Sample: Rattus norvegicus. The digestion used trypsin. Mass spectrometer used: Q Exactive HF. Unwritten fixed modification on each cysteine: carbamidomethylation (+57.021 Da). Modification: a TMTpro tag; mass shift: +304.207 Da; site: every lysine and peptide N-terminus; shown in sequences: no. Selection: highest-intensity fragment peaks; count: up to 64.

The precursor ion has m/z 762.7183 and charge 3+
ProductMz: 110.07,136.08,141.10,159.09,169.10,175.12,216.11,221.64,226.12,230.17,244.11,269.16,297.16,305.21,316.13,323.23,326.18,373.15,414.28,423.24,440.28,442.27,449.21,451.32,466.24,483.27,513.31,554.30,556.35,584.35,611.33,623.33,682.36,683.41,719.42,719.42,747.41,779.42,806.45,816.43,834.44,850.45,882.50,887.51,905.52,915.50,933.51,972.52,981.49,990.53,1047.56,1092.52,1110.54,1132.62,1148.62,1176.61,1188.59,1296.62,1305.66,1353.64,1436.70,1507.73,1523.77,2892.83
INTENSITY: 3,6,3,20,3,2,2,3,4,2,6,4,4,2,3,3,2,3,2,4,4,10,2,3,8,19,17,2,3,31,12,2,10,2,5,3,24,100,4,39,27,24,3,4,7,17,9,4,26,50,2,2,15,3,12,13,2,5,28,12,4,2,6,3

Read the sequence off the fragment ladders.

The precursor at m/z 762.7183 with charge 3+ has a neutral mass of 2285.133 Da.

Here is the y series, read from the C-terminus and starting from water plus a proton (19.018):
y1 175.12: +156.10 = R
y? 483.27: +308.15 = an open gap
y? 554.30: +71.03 = A
y? 611.33: +57.03 = G
y? 682.36: +71.03 = A
y? 779.42: +97.06 = P
y? 850.45: +71.03 = A
y? 981.49: +131.04 = M
y? 1110.54: +129.05 = E
y? 1296.62: +186.08 = W
y? 1353.64: +57.02 = G
From the end of the y ladder to the whole peptide (MH+): 932.50 = an open gap

b fragments, read from the N-terminus, starting with one proton (1.007):
b1 442.27: +441.26 = H with the terminal +304.21
b2 513.31: +71.04 = A
b3 584.35: +71.04 = A
b4 747.41: +163.06 = Y
b5 834.44: +87.03 = S
b6 933.51: +99.07 = V
b7 990.53: +57.02 = G
b8 1176.61: +186.08 = W
b9 1305.66: +129.05 = E
b10 1436.70: +131.04 = M
b11 1507.73: +71.03 = A

That gives HAAYSVGWEMAPAGA[308.15]R; these steps do not settle the rest.

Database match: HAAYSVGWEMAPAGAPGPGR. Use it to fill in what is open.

Gap 308.15 -> PGPG (308.148)
The peptide's calculated mass is 2285.134 Da.

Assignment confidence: high
Annotation:
175.12 → y(1)
483.27 → y(5)
554.30 → y(6)
611.33 → y(7)
682.36 → y(8)
779.42 → y(9)
850.45 → y(10)
981.49 → y(11)
1110.54 → y(12)
1296.62 → y(13)
1353.64 → y(14)
442.27 → b(1)
221.64 → b(1)^2
513.31 → b(2)
584.35 → b(3)
747.41 → b(4)
834.44 → b(5)
933.51 → b(6)
990.53 → b(7)
1176.61 → b(8)
1305.66 → b(9)
1436.70 → b(10)
1507.73 → b(11)
466.24 → y(5)-NH3
1092.52 → y(12)-H2O
816.43 → b(5)-H2O
915.50 → b(6)-H2O
972.52 → b(7)-H2O
414.28 → a(1)
556.35 → a(3)
719.42 → a(4)
806.45 → a(5)
905.52 → a(6)
1148.62 → a(8)
141.10 → int. AP-CO
169.10 → int. AP
216.11 → int. GW-CO
226.12 → int. PAG
244.11 → int. GW
297.16 → int. APAG
316.13 → int. WE
373.15 → int. GWE
110.07 → immonium H
136.08 → immonium Y
159.09 → immonium W
305.21 → intact tag